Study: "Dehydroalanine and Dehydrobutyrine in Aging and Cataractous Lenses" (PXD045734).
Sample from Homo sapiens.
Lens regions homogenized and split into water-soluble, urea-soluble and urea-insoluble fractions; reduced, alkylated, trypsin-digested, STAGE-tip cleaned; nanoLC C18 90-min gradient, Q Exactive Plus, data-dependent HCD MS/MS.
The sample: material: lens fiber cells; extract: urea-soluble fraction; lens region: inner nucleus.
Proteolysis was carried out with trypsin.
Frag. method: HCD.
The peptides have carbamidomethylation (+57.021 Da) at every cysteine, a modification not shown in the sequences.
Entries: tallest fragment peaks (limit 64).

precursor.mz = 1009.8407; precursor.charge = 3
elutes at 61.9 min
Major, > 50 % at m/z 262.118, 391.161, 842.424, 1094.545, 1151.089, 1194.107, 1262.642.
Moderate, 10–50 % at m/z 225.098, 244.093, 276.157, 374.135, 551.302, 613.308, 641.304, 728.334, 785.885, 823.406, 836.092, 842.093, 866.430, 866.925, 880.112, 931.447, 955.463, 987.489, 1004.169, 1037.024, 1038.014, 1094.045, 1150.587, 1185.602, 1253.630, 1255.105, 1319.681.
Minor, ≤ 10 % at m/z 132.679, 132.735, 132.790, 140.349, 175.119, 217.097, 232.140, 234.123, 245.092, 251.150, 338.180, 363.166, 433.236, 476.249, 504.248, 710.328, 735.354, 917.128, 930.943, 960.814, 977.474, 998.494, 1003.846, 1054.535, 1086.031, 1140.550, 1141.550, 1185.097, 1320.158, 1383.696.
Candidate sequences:
* FNEIHSLNVLEGSW[Dioxidation]VLYELSNYRGR (prob. 85%)
Chemical formula: C136H203N37O42
Matched intensity: 83%
Bonds covered: 15 of 24
Source protein: Gamma-crystallin D (CRYGD, P07320)
Protein positions: 118-142
Species: Homo sapiens
Precursor neutral mass: 3026.500 Da
Identified fragments:
y1	175.12
HS internal	225.10
y2	232.14
a2	234.12
NE internal	244.09
b2-NH3	245.09
IH internal	251.15
b2	262.12
y4^2	276.16
IHS internal	338.18
a3	363.17
b3-NH3	374.14
b3	391.16
y7^2	433.24
a4	476.25
b4	504.25
y4	551.30
a5	613.31
b5	641.30
b6-H2O	710.33
b6	728.33
y6-NH3	735.35
y12-NH3^2	785.89
b7-H2O	823.41
y14^2	866.43
y14^2 isotope	866.93
y15^2	930.94
y15^2 isotope	931.45
b8	955.46
y24^3	960.81
y8-NH3	977.47
y16^2	987.49
precursor-NH3^3	1004.17
y17^2	1037.02
b9	1054.54
y18^2	1094.05
y18^2 isotope	1094.55
y9-NH3	1140.55
y9-NH3 isotope	1141.55
y19^2	1150.59
y19^2 isotope	1151.09
y20-H2O^2	1185.10
y20-H2O^2 isotope	1185.60
y20^2	1194.11
y10-NH3	1253.63
y21^2	1262.64
y23^2	1383.70